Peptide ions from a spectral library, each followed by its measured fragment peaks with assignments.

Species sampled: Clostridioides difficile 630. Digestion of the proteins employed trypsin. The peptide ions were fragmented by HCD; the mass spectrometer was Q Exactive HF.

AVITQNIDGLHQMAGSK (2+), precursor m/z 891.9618
1043.494(999) (y10+); 171.113(608) (b2+); 928.466(557) (y9+); 1270.626(501) (y12+);
758.361(469) (y7+); 143.118(445) (a2+); 284.197(365) (b3+); 1156.584(338) (y11+);
210.032(332); 621.306(279) (y6+); 493.242(269) (y5+); 291.167(268) (y3+);
750.365(264) (y14++); 1499.719(243) (y14+); 1381.657(237) (y13-NH3+); 230.114(231) (int TQ);
362.204(221) (y4+); 129.102(198) (y1-H2O+); 215.139(193) (int IT); 385.244(188) (b4+);
806.909(157) (y15++); 344.157(155) (int TQN); 457.241(154) (int ITQN); 691.333(153) (y13-NH3++);
367.233(146) (b4-H2O+); 1398.682(88) (y13+); 604.279(82) (y6-NH3+); 1252.606(79) (y12-H2O+);
197.129(78) (int IT-H2O); 343.199(76) (int ITQ); 234.144(74) (y2+); 147.113(73) (y1+);
187.144(73) (int IT-CO); 130.086(68) (y1-NH3+); 239.175(64); 610.325(64) (b6-NH3+);
325.188(63) (int ITQ-H2O); 627.344(63) (b6+); 1482.714(63) (y14-NH3+); 1173.611(62);
136.076(60); 1380.656(52) (y13-H2O+); 110.072(50) (imm(H)); 243.109(50) (int QN);
909.425(50); 1612.795(48) (y15+); 119.081(47); 305.990(47);
798.410(46); 682.312(46); 753.337(46); 1162.617(45) (b11+);
195.076(43); 570.326(41); 155.083(41); 179.003(40);
723.851(39); 346.176(37); 195.009(35); 139.109(34);
120.082(34); 322.946(32)
Estimated confidence: near certain

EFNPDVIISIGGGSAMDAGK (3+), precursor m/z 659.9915
905.484(999); 850.373(871) (y10+); 1004.553(443); 298.140(405);
758.416(381); 643.390(367); 844.505(310); 173.128(267);
120.081(256) (imm(F)); 793.348(250) (y9+); 312.157(245) (int PDV); 316.150(243);
275.171(225) (y3+); 815.398(221) (b7+); 702.308(210) (b6+); 459.272(202);
390.202(202) (y4+); 373.150(200) (b3-H2O+); 773.469(175); 213.088(175);
722.419(172); 425.243(169); 585.227(169) (b5-H2O+); 175.119(160);
1050.492(154) (y12+); 136.076(149); 589.348(148); 572.352(141);
521.235(140) (y5+); 378.167(136); 339.129(133); 684.303(125) (b6-H2O+);
129.103(123) (y1-H2O+); 249.124(122) (a2+); 943.572(119); 685.289(119) (b6-NH3+);
231.114(118); 204.134(115) (y2+); 736.335(113) (y8+); 964.523(104);
477.234(98); 231.096(95); 201.124(95); 259.107(94) (b2-H2O+);
592.278(92) (y6+); 296.199(89); 185.165(88); 798.372(87) (b7-NH3+);
213.161(86); 277.118(81) (b2+); 219.149(80); 963.452(78) (y11+);
147.113(78) (y1+); 387.224(76); 494.262(69); 679.303(66) (y7+);
183.115(65); 426.196(64) (int NPDV); 270.145(47); 130.087(47) (y1-NH3+);
575.352(46); 539.288(44); 203.067(44); 462.272(44)
Estimated confidence: near certain

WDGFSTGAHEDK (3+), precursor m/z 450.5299
120.081(999) (imm(F)); 159.092(876) (imm(W)); 170.060(742); 656.301(321) (y6+);
132.081(306); 130.065(268); 844.379(268) (y8+); 129.102(251) (y1-H2O+);
757.349(213) (y7+); 528.242(172) (y4+); 110.072(134) (imm(H)); 643.412(125);
130.086(122) (y1-NH3+); 772.456(111); 147.113(109) (y1+); 285.088(104);
177.102(103); 262.140(98) (y2+); 373.171(90) (y3-H2O+); 187.087(89);
599.280(74) (y5+); 274.118(70) (a2+); 175.119(69); 267.108(69) (int HE);
391.181(68) (y3+); 314.114(65); 382.136(64) (int HED); 422.695(63) (y8++);
173.128(61); 276.178(61); 264.624(57) (y4++); 395.168(55) (int GAHE);
244.166(55); 510.197(54); 461.181(54); 160.076(54);
136.076(53); 266.124(52) (int GAH); 698.276(52); 292.128(52) (int GFS);
583.247(51); 575.333(49); 443.169(48); 496.219(47);
207.112(46); 367.170(45) (int TGAH); 611.241(44); 574.329(44);
161.092(44); 442.264(43); 342.110(41); 173.056(39) (int DG);
142.066(38); 370.173(26) (y7-H2O++); 791.331(25); 144.080(25);
328.651(24) (y6++); 226.118(24); 170.044(23); 275.175(23);
171.077(23); 1048.473(22) (y10+); 396.166(22); 116.071(22)
Estimated confidence: near certain

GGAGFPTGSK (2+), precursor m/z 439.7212
489.268(999) (y5+); 120.081(445) (imm(F)); 693.357(381) (y7+); 129.103(258) (y1-H2O+);
291.167(202) (y3+); 141.066(200); 392.214(149) (y4+); 288.134(148);
636.334(145) (y6+); 471.258(144) (y5-H2O+); 362.182(143); 147.113(141) (y1+);
143.118(119); 186.088(119) (b3+); 217.098(115); 130.087(99) (y1-NH3+);
243.109(98) (b4+); 115.051(98) (b2+); 709.411(91); 539.305(82);
343.160(79) (int PTGS); 199.108(78) (int PT); 618.323(76) (y6-H2O+); 123.056(75);
177.103(67); 345.155(65); 114.092(63); 171.113(62) (int PT-CO);
245.138(61) (y5++); 101.071(61) (int GA-CO); 402.202(60) (y9-H2O++); 129.066(59) (int GA);
234.146(58) (y2+); 198.087(57); 216.135(55) (y2-H2O+); 169.134(47);
215.114(47) (a4+); 764.392(45) (y8+); 344.168(45); 175.119(44);
113.071(44); 158.092(42) (a3+); 453.246(40); 197.128(40);
136.076(40); 104.053(40); 238.119(39); 305.161(38);
231.113(38); 361.170(36); 374.202(35) (y4-H2O+); 325.151(33);
168.076(33) (b3-H2O+); 110.072(32); 273.155(32) (y3-H2O+); 203.117(31);
167.092(30); 678.386(29); 211.104(29); 280.176(28);
563.316(28); 173.129(27); 318.669(27) (y6++); 201.123(27)
Estimated confidence: near certain